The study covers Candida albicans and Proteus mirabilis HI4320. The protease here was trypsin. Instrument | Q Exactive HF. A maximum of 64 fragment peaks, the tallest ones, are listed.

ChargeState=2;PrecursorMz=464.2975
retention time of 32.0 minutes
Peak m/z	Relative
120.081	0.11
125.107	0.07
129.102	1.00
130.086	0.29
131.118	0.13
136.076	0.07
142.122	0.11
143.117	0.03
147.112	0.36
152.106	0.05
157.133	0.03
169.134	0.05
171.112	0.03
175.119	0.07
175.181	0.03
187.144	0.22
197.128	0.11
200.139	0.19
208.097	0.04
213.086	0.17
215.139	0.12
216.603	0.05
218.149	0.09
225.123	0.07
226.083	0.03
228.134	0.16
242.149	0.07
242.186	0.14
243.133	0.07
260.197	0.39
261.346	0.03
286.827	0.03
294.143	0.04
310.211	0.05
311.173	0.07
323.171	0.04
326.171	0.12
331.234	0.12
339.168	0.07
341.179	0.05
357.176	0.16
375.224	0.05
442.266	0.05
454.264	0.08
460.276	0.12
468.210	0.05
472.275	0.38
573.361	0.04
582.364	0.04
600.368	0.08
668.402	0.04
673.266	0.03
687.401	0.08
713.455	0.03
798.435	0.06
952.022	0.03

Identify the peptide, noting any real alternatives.
1. LTLKPDLK | 0.99

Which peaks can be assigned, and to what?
{"129.102": "y_1-H2O", "260.197": "y_2", "472.275": "y_4", "147.112": "y_1", "130.086": "y_1-NH3", "187.144": "a_2", "242.186": "y_2-H2O", "326.171": "internal PDL", "215.139": "b_2", "197.128": "b_2-H2O", "600.368": "y_5", "454.264": "y_4-H2O", "341.179": "internal KPD", "375.224": "y_3", "310.211": "b_3-H2O", "668.402": "b_6", "582.364": "y_5-H2O", "713.455": "y_6"}
Likely co-fragmented peptide: IQNIELAK [z=2] - y_2 218.149, b_2 242.149, y_3 331.234, y_4 460.276, y_5 573.361, y_6 687.401